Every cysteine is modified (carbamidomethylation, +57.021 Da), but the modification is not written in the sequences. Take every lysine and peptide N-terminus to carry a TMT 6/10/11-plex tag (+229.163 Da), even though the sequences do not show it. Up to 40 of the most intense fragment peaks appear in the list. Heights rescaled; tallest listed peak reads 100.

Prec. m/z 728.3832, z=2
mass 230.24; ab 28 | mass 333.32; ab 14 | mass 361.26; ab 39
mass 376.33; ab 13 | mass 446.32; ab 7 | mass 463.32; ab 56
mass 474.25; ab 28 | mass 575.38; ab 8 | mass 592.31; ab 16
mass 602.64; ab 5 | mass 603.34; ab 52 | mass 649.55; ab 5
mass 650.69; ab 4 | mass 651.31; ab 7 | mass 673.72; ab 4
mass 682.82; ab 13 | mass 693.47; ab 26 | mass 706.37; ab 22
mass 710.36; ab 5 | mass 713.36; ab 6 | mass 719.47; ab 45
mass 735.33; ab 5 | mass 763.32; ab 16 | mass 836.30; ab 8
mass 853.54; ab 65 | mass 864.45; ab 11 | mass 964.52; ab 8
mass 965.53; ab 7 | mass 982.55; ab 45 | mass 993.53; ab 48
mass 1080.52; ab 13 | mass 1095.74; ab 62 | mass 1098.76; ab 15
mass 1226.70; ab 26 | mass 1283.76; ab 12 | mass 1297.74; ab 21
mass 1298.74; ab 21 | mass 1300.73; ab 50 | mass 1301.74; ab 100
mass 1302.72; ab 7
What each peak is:
- a1, 333.32
- b1, 361.26
- y1, 376.33
- y2, 463.32
- b2, 474.25
- a3 or y3-NH3, 575.38
- y3, 592.31
- b3, 603.34
- y4, 693.47
- parent-H2O++, 719.47
- a4, 735.33
- b4, 763.32
- y5, 853.54
- b5, 864.45
- y6-H2O, 964.52
- y6, 982.55
- b6, 993.53
- b7, 1080.52
- y7, 1095.74
First choice: MLECTESK
Certainty: 0.99
Other possibilities: none found
Intensity explained: 60%
Bonds covered: 7 of 7
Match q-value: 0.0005
Neutral mass: 1454.752 Da

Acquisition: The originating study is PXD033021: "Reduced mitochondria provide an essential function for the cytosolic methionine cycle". The sample comes from Paratrimastix pyriformis. Recorded for this sample: material: cells; tmt channels: differential centrifugation subcellular fractions (LOPIT). The proteins were cleaved with trypsin. Run on Orbitrap Fusion, fragmented with CID. Fragment masses are of low resolution, good to about 0.5 m/z.